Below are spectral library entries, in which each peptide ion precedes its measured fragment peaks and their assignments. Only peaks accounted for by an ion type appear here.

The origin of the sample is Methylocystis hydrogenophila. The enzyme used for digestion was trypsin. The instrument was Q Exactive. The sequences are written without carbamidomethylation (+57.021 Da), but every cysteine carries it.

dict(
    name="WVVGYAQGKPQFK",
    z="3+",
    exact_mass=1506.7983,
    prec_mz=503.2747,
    mz_values=np.array([120.081, 129.102, 130.086, 136.076, 147.113, 159.092, 171.149, 193.097, 199.144, 221.092, 226.119, 258.160, 286.155, 292.129, 294.182, 320.161, 408.225, 452.257, 519.294, 533.789, 562.298, 611.833, 661.368, 704.408, 815.445, 832.466, 903.503, 1123.591]),
    intensity_values=np.array([75, 175, 64, 1000, 132, 375, 91, 108, 55, 72, 65, 509, 115, 52, 94, 83, 81, 140, 344, 79, 237, 224, 57, 228, 104, 87, 131, 87]),
    assignment=["immonium F", "y1-18", "y1-17", "immonium Y", "y1", "immonium W", "internal VV-28", "internal GY-28", "internal VV", "internal GY", "internal PQ", "a2", "b2", "internal GYA", "y2", "internal VGY", "y7-17(2+)", "y8(2+)", "y4", "y9(2+)", "y10(2+)", "y11(2+)", "y12(2+)", "y6", "y7-17", "y7", "y8", "y10"]
)
Chance of being right: 99%

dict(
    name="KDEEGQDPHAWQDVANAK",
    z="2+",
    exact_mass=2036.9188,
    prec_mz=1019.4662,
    mz_values=np.array([147.112, 186.088, 218.149, 235.117, 244.130, 315.166, 332.194, 373.170, 403.230, 484.202, 502.214, 502.296, 617.324, 618.810, 687.288, 745.382, 768.827, 784.308, 785.294, 802.321, 818.351, 833.395, 853.871, 889.394, 897.908, 902.379, 902.882, 910.896, 931.466, 937.899, 946.407, 955.412, 1002.493, 1010.466, 1010.955, 1036.432, 1107.469, 1139.562, 1218.593, 1219.588, 1236.611, 1293.544, 1351.630, 1421.622, 1635.695, 1706.716]),
    intensity_values=np.array([28, 19, 53, 20, 37, 20, 111, 17, 142, 15, 71, 175, 63, 54, 56, 97, 61, 79, 74, 1000, 45, 55, 57, 26, 114, 16, 21, 129, 162, 26, 136, 98, 148, 124, 339, 110, 130, 28, 48, 84, 847, 86, 72, 33, 74, 69]),
    assignment=["y1", "internal GQ", "y2", "internal PH", "b2", "y3-17", "y3", "b3", "y4", "b4-18", "b4", "y5", "y6", "y11(2+)", "b6", "y7", "b13(2+)", "b7-18", "b7-17", "b7", "b14(2+)", "y15(2+)", "b15(2+)", "y16-17(2+)", "y16(2+)", "b16-17(2+)", "b16-17(2+) isotope", "b16(2+)", "y8", "b17-17(2+)", "b17(2+)", "y17(2+)", "y9", "precursor-18(2+)", "precursor-17(2+)", "b9", "b10", "y10", "y11-18", "y11-17", "y11", "b11", "y12", "b12", "b14", "b15"]
)
Chance of being right: 99%

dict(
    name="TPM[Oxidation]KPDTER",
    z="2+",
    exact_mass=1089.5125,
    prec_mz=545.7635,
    mz_values=np.array([84.045, 84.081, 171.113, 175.119, 199.108, 245.096, 276.138, 282.146, 328.131, 346.143, 373.191, 405.210, 410.241, 414.713, 446.716, 463.241, 474.240, 495.240, 513.765, 520.234, 536.761, 617.289, 686.315, 745.386, 892.417]),
    intensity_values=np.array([22, 112, 229, 219, 142, 109, 108, 35, 29, 27, 98, 217, 73, 79, 261, 303, 29, 660, 957, 22, 187, 1000, 24, 330, 122]),
    assignment=["immonium E-18", "immonium K-17", "a2", "y1", "b2", "internal PM[Oxidation]", "internal M[Oxidation]K", "b3-64", "b3-18", "b3", "y6(2+)", "y3", "b4-64", "y7-64(2+)", "y7(2+)", "y8-64(2+)", "b4", "y8(2+)", "precursor-64(2+)", "y4", "precursor-18(2+)", "y5", "b6", "y6", "y7"]
)
Chance of being right: 99%

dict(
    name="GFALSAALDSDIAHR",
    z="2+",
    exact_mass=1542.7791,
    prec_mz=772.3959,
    mz_values=np.array([120.081, 157.134, 173.129, 175.119, 177.102, 185.129, 201.124, 205.097, 219.114, 230.113, 276.134, 312.179, 361.224, 383.216, 389.220, 476.252, 496.300, 529.275, 534.776, 547.291, 578.291, 600.316, 611.331, 618.327, 634.833, 670.351, 698.359, 813.385, 926.469, 997.508, 1068.544, 1137.558, 1155.576, 1268.663, 1339.704]),
    intensity_values=np.array([184, 66, 132, 233, 215, 67, 223, 462, 63, 57, 1000, 86, 76, 116, 86, 70, 197, 73, 52, 55, 88, 80, 61, 71, 92, 57, 347, 534, 583, 665, 519, 54, 903, 146, 56]),
    assignment=["immonium F", "internal AL-28", "internal LS-28", "y1", "a2", "internal AL", "internal LS", "b2", "internal FA", "internal SAA", "b3", "y2", "a4", "y3", "b4", "b5", "y4", "b6-18", "y10(2+)", "b6", "y11(2+)", "b7-18", "y5", "b7", "y12(2+)", "y13(2+)", "y6", "y7", "y8", "y9", "y10", "y11-18", "y11", "y12", "y13"]
)
Chance of being right: 99%

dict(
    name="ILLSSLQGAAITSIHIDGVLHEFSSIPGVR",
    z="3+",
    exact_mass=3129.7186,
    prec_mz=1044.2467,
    mz_values=np.array([227.175, 242.150, 296.196, 314.207, 340.260, 401.241, 409.282, 427.294, 428.261, 496.314, 514.325, 609.398, 627.412, 699.384, 715.412, 755.471, 862.478, 881.966, 938.519, 982.024, 991.520, 1032.550, 1089.091, 1124.609, 1128.580, 1160.125, 1179.634, 1188.641, 1241.662, 1243.686, 1244.161, 1252.676, 1309.217, 1352.732, 1387.734, 1396.244, 1452.779, 1512.780, 1625.865, 1762.921, 2064.104]),
    intensity_values=np.array([635, 56, 77, 73, 161, 112, 95, 64, 320, 234, 156, 89, 89, 64, 92, 66, 159, 211, 59, 140, 155, 388, 284, 459, 227, 237, 60, 1000, 166, 140, 462, 448, 234, 237, 86, 377, 191, 234, 142, 219, 56]),
    assignment=["b2", "internal LQ", "internal LLS-18", "internal LLS", "b3", "internal LLSS", "b4-18", "b4", "y4", "b5-18", "b5", "b6-18", "b6", "y13(2+)", "y7", "b7", "y8", "y16(2+)", "y17(2+)", "y18(2+)", "y9", "y19(2+)", "y20(2+)", "y21(2+)", "y10", "y22(2+)", "y23-18(2+)", "y23(2+)", "y11", "b24-17(2+)", "y24-17(2+)", "y24(2+)", "y25(2+)", "y26(2+)", "y27-17(2+)", "y27(2+)", "y28(2+)", "y14", "y15", "y16", "y19"]
)
Chance of being right: 99%